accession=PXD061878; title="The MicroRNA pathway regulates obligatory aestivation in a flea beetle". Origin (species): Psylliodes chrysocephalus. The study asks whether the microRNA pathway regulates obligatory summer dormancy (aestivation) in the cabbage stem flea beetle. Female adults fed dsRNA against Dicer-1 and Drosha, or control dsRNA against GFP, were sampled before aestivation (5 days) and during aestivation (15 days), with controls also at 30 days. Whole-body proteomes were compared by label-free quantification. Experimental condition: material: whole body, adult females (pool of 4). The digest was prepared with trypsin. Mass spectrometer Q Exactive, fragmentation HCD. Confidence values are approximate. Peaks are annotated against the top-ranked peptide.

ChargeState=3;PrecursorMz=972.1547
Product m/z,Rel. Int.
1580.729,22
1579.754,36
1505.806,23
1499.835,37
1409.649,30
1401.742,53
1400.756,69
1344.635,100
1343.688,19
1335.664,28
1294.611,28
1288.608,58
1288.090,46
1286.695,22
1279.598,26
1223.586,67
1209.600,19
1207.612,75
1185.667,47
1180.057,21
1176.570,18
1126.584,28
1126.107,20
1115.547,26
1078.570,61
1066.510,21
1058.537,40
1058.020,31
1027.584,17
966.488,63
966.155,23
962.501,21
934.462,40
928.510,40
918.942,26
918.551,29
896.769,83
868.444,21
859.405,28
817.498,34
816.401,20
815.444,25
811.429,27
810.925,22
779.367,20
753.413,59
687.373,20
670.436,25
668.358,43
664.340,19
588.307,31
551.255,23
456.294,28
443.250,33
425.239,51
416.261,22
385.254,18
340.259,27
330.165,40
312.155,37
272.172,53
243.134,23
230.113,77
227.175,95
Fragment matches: 272.17 y2 | 385.25 y3 | 456.29 y4 | 670.44 y6 | 817.50 y7 | 918.55 y8 | 1078.57 y9 | 1207.61 y10 | 668.36 y11++ | 1505.81 y13 | 753.41 y13++ | 810.93 y14++ | 868.44 y15++ | 1058.02 y18++ | 1115.55 y19++ | 1180.06 y20++ | 1223.59 y21++ | 1288.09 y22++ | 1344.64 y23++ | 896.77 y23+++ | 934.46 y24+++ | 227.18 b2 | 340.26 b3 | 1066.51 b9 | 1294.61 b11 | 1409.65 b12 | 1579.75 b14 | 918.94 b16++ | 1279.60 y22-NH3++ | 1335.66 y23-H2O++ | 966.16 parent-H2O+++ | 966.49 parent-NH3+++ | 243.13 internal-LE | 312.16 internal-LES-H2O | 330.17 internal-LES | 443.25 internal-ILES | 811.43 y14++ iso1
Peptide call: IILESEDHEIDDGLKEC(+57.02)TFTLAIPR [almost certain, 99%]
Mods: carbamidomethylation on C17 | Calculated monoisotopic mass: 2913.4430 Da | Intensity explained: 63% | Backbone bonds with an ion: 20 of 24 | Source protein: Obscurin (PSYICH_LOCUS8494, A0A9P0GFX6) | Position in protein: 2185-2209 | Measured neutral mass: 2913.442 Da | Residues the ladder does not order: H8-E9, G13-L14, T20-L21, P24-R25